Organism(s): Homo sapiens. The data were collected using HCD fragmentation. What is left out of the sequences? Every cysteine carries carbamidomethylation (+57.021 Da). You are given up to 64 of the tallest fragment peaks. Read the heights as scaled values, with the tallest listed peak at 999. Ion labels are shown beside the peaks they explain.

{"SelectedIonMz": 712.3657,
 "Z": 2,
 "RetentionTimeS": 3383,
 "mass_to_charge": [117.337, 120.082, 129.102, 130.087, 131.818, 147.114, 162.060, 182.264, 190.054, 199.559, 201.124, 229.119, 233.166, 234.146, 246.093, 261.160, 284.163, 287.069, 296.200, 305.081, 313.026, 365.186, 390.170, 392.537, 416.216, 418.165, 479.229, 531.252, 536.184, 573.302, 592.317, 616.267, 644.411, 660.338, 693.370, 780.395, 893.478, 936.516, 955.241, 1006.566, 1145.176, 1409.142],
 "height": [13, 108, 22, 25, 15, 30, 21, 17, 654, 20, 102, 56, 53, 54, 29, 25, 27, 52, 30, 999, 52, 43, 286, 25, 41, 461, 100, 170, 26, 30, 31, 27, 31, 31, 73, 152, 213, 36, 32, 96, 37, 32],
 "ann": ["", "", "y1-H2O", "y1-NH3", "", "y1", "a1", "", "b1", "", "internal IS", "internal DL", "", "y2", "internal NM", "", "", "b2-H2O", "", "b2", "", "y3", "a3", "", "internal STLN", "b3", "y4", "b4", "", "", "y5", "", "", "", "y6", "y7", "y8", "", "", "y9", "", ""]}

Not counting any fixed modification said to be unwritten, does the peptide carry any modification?
Yes. To be listed: acetylation on the N-terminus and oxidation on M1.

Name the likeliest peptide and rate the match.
{"[+42.0106]-M[+15.9949]DLIISTLNMSK": "99%"}

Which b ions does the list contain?
b1, b2, b3 and b4.

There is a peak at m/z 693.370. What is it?
Ion y6 is the peak at m/z 693.370: the last 6 residues (TLNMSK), charge 1+.